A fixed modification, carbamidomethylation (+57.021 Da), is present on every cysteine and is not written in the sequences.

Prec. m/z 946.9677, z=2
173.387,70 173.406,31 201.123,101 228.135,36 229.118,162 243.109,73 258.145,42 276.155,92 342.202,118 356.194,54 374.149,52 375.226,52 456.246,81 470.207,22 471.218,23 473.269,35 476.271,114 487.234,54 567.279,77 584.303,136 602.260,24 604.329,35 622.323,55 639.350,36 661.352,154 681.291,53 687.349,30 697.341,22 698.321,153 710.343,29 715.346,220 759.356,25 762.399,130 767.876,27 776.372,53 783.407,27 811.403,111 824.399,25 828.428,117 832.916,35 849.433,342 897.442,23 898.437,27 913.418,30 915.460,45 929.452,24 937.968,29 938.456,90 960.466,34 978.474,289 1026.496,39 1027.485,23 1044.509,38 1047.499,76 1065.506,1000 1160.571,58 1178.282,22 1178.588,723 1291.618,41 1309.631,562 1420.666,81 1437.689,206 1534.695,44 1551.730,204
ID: DLLNQMLSESTGQTVEK
Confidence: 0.99
Chemical formula: C78H133N21O31S | Explained intensity: 92% | Backbone bonds with an ion: 14 of 16 | Source protein: ATP-dependent Clp protease proteolytic subunit (clpP, A0A0D8FXX7) | Location: 152-168 | Measured neutral mass: 1891.921 Da
Peak assignments: 276.155 -> y2+, 375.226 -> y3+, 476.271 -> y4+, 604.329 -> y5+, 661.352 -> y6+, 762.399 -> y7+, 849.433 -> y8+, 978.474 -> y9+, 1065.506 -> y10+, 1178.588 -> y11+, 1309.631 -> y12+, 1437.689 -> y13+, 1551.730 -> y14+, 776.372 -> y14++, 832.916 -> y15++, 229.118 -> b2+, 342.202 -> b3+, 456.246 -> b4+, 584.303 -> b5+, 715.346 -> b6+, 828.428 -> b7+, 915.460 -> b8+, 1044.509 -> b9+, 258.145 -> y2-H2O+, 960.466 -> y9-H2O+, 1047.499 -> y10-H2O+, 1160.571 -> y11-H2O+, 1291.618 -> y12-H2O+, 1420.666 -> y13-NH3+, 710.343 -> y13-H2O++, 1534.695 -> y14-NH3+, 824.399 -> y15-NH3++, 567.279 -> b5-NH3+, 698.321 -> b6-NH3+, 811.403 -> b7-NH3+, 897.442 -> b8-H2O+, 898.437 -> b8-NH3+, 1026.496 -> b9-H2O+, 1027.485 -> b9-NH3+, 201.123 -> a2+, 687.349 -> a6+, 937.968 -> prec-H2O++, 938.456 -> prec-NH3++, 228.135 -> LN internal, 243.109 -> NQ internal, 356.194 -> LNQ internal, 374.149 -> NQM internal, 487.234 -> LNQM internal

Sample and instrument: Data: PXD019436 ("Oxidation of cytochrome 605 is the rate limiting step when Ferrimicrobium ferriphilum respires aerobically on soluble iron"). Derived from Ferrimicrobium acidiphilum DSM 19497. The sample: run type: fraction series; strain: DSM 19497; material: cells; fraction: basic reverse phase fraction 10. Digested with trypsin. The fragmentation method was HCD, and the measurements were made on Orbitrap Fusion.